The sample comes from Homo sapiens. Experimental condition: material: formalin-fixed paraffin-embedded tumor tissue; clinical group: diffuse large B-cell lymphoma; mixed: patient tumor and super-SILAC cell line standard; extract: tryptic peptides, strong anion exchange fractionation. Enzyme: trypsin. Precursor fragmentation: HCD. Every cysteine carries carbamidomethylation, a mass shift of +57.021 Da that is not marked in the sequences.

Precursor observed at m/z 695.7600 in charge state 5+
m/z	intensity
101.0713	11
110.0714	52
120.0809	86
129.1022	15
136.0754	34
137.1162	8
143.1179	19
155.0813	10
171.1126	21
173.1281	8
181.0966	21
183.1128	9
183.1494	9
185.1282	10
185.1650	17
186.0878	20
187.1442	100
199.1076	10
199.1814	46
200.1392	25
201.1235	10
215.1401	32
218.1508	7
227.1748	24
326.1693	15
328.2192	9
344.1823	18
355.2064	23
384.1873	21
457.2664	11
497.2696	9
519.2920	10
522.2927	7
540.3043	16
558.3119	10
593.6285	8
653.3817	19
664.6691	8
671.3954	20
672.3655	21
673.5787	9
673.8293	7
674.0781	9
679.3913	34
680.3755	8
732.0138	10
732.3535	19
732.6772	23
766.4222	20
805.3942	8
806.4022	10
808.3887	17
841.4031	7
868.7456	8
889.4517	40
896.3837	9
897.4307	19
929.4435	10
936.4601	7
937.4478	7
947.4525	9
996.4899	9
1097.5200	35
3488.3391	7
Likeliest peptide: TLETLLLPTANISDVDPAHAQHYQDVLYHAK isolated at M+1
Confidence: 0.80
Other candidates: TLETLLLPTAN(deam)ISDVDPAHAQHYQDVLYHAK (0.10)
Organism: Homo sapiens
Peak assignments (first sequence):
187.1442,a2
110.0714,immonium H
199.1814,internal LL-28
889.4517,y15^2
1097.5200,y19^2
136.0754,immonium Y
215.1401,b2
200.1392,y2-18
227.1748,internal LL
355.2064,y3
171.1126,internal PT-28
181.0966,internal PT-18
384.1873,internal PTAN
671.3954,b6
186.0878,internal AN
653.3817,b6-18
732.3535,y19^3 13C
897.4307,y24^3
344.1823,b3
540.3043,b5-18
326.1693,b3-18
129.1022,y1-18
457.2664,internal LETL
101.0713,immonium Q
199.1076,internal PT
732.0138,y19^3
558.3119,b5
201.1235,y2-17
497.2696,internal PTANI
996.4899,y17^2
805.3942,y13^2
664.6691,y17^3
218.1508,y2